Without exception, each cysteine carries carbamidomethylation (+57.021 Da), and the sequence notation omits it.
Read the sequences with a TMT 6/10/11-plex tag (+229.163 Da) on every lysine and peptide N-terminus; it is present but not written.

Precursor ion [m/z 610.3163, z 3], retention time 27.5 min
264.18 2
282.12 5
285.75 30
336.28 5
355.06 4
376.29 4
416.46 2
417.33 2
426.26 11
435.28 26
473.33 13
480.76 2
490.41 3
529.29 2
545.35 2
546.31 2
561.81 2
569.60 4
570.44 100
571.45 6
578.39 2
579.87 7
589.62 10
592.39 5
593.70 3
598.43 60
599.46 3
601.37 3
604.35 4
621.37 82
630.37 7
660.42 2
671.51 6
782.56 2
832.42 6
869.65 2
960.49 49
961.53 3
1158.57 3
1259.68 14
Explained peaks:
285.75 → y3^2
336.28 → y4^2
376.29 → y1
426.26 → y6-H2O^2
435.28 → y6^2
473.33 → y2
480.76 → b7^2
490.41 → y7-H2O^2
529.29 → b8^2
545.35 → b3
570.44 → y3
571.45 → y3 13C
579.87 → b9^2
621.37 → b10-H2O^2
630.37 → b10^2
660.42 → b4
671.51 → y4
832.42 → b6
869.65 → y6
960.49 → b7
961.53 → b7 13C
1158.57 → b9
1259.68 → b10
Peptide call: EGEDGDQPTTPPK
Estimated probability: 99%
Chemical formula: C72[13C]8H127N17[15N]2O29
Error: +0.8 ppm
Share of listed intensity explained: 77%
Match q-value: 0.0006
Source protein: DNA ligase 1 (LIG1, P18858)
Taxon: Homo sapiens

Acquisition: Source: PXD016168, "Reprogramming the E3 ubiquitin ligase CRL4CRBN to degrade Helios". The sample was sourced from Homo sapiens. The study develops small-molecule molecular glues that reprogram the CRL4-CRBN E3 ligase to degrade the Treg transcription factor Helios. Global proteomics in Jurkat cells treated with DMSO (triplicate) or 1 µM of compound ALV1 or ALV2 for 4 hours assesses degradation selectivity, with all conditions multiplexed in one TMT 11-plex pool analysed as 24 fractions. Conditions of this sample: run type: fraction series; strain: Jurkat; material: cells; health: T-cell acute lymphoblastic leukemia cell line; time: 4 hours; tmt channels: vehicle (DMSO) x3, ALV1 1 µM, ALV2 1 µM; fraction: 19. The protein sample was treated with trypsin for digestion. How were the spectra acquired? On Orbitrap Fusion Lumos, using CID. MS2 resolution: low (0.5 m/z tolerance).